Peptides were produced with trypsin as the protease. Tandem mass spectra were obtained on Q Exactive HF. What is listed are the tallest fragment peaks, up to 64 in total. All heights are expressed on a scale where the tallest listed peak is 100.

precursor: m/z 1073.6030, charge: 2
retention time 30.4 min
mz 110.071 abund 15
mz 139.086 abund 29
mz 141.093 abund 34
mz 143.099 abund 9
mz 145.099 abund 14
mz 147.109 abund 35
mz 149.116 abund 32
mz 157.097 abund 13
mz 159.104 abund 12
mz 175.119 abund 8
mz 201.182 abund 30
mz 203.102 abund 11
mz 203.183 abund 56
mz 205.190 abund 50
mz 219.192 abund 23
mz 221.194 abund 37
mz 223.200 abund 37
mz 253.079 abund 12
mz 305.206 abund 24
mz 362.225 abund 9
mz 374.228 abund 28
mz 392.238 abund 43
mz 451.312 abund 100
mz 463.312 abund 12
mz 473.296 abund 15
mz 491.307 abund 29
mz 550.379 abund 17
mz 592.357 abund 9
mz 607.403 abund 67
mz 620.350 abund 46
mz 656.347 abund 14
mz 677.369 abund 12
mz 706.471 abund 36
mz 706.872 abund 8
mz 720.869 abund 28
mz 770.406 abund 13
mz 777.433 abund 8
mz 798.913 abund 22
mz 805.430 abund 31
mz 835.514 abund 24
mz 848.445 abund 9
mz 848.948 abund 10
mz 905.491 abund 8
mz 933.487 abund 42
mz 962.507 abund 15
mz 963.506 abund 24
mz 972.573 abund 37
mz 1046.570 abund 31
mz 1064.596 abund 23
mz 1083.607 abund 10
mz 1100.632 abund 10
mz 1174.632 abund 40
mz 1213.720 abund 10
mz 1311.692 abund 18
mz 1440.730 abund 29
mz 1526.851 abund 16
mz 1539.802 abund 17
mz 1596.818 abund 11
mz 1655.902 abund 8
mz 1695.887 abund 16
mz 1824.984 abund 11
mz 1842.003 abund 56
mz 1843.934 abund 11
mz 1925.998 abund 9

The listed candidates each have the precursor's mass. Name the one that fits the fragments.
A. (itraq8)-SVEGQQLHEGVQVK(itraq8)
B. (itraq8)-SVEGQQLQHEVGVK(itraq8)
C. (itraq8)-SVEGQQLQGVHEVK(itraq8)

B
Tally of matched b and y ions: 17 for A, 28 for B and 19 for C.

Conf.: very high
Annotation: 110.071 -> imm H | 157.097 -> internal VG | 392.238 -> b1 | 451.312 -> y1 | 463.312 -> a2 | 473.296 -> b2-H2O | 491.307 -> b2 | 550.379 -> y2 | 592.357 -> a3 | 607.403 -> y3 | 620.350 -> b3 | 656.347 -> b9++ | 677.369 -> b4 | 706.471 -> y4 | 720.869 -> b10++ | 770.406 -> b11++ | 777.433 -> a5 | 798.913 -> b12++ | 805.430 -> b5 | 835.514 -> y5 | 848.445 -> b13++ | 848.948 -> b13++ isotope | 905.491 -> a6 | 933.487 -> b6 | 972.573 -> y6 | 1046.570 -> b7 | 1064.596 -> p-H2O++ | 1083.607 -> y7-NH3 | 1100.632 -> y7 | 1174.632 -> b8 | 1213.720 -> y8 | 1311.692 -> b9 | 1440.730 -> b10 | 1526.851 -> y11 | 1539.802 -> b11 | 1596.818 -> b12 | 1655.902 -> y12 | 1695.887 -> b13